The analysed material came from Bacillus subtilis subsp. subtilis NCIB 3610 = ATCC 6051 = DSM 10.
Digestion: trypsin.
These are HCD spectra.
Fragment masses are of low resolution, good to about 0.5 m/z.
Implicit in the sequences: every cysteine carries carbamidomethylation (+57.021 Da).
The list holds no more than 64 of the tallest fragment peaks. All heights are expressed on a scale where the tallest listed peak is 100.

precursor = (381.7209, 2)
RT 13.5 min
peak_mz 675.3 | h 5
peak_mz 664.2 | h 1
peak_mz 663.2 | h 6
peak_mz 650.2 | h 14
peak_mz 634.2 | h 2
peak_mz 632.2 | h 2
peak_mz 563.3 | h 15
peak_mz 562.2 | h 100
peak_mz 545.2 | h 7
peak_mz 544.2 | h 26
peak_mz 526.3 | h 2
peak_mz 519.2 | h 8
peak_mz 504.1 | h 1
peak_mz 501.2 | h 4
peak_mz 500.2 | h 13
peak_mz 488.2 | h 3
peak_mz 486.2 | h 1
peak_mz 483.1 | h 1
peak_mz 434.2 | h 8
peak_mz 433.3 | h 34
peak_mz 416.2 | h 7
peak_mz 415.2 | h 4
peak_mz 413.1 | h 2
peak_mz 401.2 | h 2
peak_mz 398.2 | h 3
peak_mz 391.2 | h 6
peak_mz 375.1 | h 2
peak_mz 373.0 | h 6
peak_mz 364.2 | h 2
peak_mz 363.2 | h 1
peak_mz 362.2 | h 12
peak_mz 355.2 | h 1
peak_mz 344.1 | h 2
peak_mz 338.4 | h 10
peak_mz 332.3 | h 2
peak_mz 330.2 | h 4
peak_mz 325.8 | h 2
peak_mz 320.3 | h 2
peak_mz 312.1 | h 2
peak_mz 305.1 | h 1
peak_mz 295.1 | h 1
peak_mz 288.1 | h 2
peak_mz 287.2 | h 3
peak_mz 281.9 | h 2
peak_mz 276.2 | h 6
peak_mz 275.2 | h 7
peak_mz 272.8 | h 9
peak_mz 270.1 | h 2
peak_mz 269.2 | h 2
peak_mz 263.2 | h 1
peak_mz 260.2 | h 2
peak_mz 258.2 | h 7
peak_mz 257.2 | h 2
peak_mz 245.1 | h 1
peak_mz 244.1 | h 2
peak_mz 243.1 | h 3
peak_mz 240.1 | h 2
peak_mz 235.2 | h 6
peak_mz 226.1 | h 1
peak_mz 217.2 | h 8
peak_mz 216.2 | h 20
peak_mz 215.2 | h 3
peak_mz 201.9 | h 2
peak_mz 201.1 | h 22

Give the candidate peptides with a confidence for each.
SLEASKK (prob. 99%)

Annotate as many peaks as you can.
  201.1 b(2)
  257.2 y(2)-H2O
  258.2 y(2)-NH3
  272.8 y(5)-H2O++
  275.2 y(2)
  330.2 b(3)
  338.4 y(6)++
  362.2 y(3)
  363.2 y(3) 13C
  415.2 y(4)-H2O
  416.2 y(4)-NH3
  433.3 y(4)
  434.2 y(4) 13C
  488.2 b(5)
  544.2 y(5)-H2O
  562.2 y(5)
  563.3 y(5) 13C
  675.3 y(6)

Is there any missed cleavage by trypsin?
Missed cleavages: 1; C-terminal to K6.

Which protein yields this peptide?
Uncharacterized isomerase YfhB (yfhB, O31570), residues 170 to 176.

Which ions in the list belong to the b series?
b2, b3 and b5.

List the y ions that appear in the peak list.
y2, y3, y4, y5 and y6.